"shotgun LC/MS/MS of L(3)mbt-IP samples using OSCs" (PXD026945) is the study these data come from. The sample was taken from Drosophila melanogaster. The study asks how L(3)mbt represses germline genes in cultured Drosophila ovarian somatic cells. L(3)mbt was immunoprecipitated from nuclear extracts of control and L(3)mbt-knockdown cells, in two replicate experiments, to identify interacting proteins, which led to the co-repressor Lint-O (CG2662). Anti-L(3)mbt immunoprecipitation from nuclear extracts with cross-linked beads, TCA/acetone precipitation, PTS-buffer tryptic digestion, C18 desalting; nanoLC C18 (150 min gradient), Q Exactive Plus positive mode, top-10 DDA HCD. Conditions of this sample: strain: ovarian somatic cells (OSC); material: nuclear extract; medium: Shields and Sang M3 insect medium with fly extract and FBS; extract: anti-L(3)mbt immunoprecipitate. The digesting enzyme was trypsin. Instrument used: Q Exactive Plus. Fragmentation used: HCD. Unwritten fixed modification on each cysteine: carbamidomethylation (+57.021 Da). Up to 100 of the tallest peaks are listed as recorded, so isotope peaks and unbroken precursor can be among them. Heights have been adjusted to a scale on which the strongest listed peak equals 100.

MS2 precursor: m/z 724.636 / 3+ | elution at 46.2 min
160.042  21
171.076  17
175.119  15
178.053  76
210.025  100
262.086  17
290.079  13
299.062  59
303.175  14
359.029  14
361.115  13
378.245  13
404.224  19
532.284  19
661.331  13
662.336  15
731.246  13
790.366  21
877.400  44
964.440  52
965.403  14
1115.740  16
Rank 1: CEACNIGGSTSASSEEQTGAR
Match probability: 0.99
Share of listed intensity explained: 42% | Backbone bonds with an ion: 10 of 20 | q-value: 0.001 | From protein: EG:100G10.6 protein (Lint-O, O76866) | Residues: 236-256
Marked peaks: y9 964.44 | y8 877.40 | y7 790.37 | y5 532.28 | y4 404.22 | a2 262.09 | y1 175.12 | y3 303.18 | b6-17 731.25 | y6 661.33 | b2 290.08 | b3 361.12